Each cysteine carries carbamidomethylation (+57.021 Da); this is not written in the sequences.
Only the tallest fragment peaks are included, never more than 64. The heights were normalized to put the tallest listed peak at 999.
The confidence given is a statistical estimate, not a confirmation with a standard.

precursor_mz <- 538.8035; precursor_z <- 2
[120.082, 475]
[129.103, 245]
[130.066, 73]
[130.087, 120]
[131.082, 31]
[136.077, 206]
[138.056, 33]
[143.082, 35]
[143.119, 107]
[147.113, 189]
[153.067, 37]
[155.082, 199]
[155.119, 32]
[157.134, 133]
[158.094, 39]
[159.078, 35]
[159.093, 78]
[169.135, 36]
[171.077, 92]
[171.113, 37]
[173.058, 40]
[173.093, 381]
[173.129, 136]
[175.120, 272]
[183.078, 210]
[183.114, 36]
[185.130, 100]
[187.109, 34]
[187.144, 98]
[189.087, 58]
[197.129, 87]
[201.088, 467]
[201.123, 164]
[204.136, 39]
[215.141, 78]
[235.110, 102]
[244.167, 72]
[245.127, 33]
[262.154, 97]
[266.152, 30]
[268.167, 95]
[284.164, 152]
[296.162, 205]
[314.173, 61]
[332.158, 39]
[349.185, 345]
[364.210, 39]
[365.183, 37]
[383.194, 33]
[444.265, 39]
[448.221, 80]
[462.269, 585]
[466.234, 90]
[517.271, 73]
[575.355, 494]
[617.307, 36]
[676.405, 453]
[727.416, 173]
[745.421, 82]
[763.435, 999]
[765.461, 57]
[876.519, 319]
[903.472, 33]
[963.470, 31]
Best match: EALSTLLSSR, probability 99%
Formula: C45H81N13O17; Intensity explained: 65%
Identified fragments:
157.134: internal-AL-CO
158.094: y1-NH3
171.077: internal-ST-H2O
173.093: a2
173.129: internal-LS-CO
175.120: y1
183.078: b2-H2O
183.114: internal-LS-H2O
185.130: internal-AL
187.144: internal-TL-CO
189.087: internal-ST
197.129: internal-TL-H2O
201.088: b2
201.123: internal-LS
215.141: internal-TL
245.127: y2-NH3
262.154: y2
296.162: b3-H2O
314.173: b3
332.158: y3-NH3
349.185: y3
383.194: b4-H2O
462.269: y4
575.355: y5
676.405: y6
745.421: y7-H2O
763.435: y7
876.519: y8

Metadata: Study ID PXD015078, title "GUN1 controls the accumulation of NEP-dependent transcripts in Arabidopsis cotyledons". The sample was taken from Arabidopsis thaliana. Proteins were digested with trypsin. Analysis was carried out on Q Exactive.